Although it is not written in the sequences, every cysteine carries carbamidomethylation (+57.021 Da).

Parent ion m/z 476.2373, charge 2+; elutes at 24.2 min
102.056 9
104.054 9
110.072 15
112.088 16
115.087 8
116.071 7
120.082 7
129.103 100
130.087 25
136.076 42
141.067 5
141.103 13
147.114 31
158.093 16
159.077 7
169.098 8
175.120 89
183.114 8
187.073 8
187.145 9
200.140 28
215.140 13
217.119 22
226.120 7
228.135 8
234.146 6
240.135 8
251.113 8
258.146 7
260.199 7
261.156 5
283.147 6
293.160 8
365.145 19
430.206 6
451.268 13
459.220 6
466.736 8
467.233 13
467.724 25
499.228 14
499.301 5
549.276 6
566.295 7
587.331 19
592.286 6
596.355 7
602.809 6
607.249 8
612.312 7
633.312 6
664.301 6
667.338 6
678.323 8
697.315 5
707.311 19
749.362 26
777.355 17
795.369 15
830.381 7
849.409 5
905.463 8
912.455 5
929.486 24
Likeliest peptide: NLDNQVAR, carrying a sodium ion in place of a proton (+21.982 Da) at an undetermined site 90%
Source protein: 4-hydroxybenzoate polyprenyltransferase, mitochondrial (COQ2, A0A1D8PU83)
Protein positions: 125-132
Peak labels: {"112.088": "imm(R-NH3)", "158.093": "y1-NH3", "175.120": "y1", "200.140": "a2", "228.135": "b2", "365.145": "b3", "467.233": "p-H2O 2+", "467.724": "p-NH3 2+", "587.331": "y5", "607.249": "b5", "707.311": "y6-NH3", "749.362": "a7", "777.355": "b7"}

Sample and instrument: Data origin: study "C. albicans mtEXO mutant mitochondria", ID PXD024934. Biological source: Candida albicans. Sample details: material: isolated mitochondria; extract: FASP trypsin digest. The peptides come from proteins digested with trypsin. Mass spectrometer LTQ Orbitrap Elite, fragmentation HCD.